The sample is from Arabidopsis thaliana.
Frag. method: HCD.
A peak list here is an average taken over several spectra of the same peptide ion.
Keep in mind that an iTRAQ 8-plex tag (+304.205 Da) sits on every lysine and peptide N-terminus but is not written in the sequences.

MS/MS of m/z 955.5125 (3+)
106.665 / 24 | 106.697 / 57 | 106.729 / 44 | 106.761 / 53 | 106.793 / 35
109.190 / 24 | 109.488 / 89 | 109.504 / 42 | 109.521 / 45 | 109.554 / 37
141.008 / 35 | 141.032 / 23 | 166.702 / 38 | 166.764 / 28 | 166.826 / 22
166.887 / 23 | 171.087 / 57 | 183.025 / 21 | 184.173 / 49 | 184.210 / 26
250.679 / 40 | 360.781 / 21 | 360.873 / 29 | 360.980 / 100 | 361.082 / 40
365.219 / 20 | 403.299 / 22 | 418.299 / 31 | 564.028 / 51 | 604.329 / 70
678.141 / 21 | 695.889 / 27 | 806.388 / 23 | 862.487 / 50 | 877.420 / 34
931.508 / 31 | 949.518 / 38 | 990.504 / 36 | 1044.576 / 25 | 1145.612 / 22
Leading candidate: IESIDSLTNLEEIILASDGAMVAR
Confidence: 0.90
PTMs: only the fixed ones
Formula: C116[13C]7H210N31[15N]O43S
Calculated mass: 2863.5155 Da
Explained intensity: 21%
Species: Arabidopsis thaliana
Order not fixed by the main ion series: E2-D5, L7-I14, S17-D18, G19-R24
Assignments:
418.299,b1
604.329,y6
806.388,y8
862.487,b5
877.420,y9
931.508,b6-H2O
949.518,b6
990.504,y10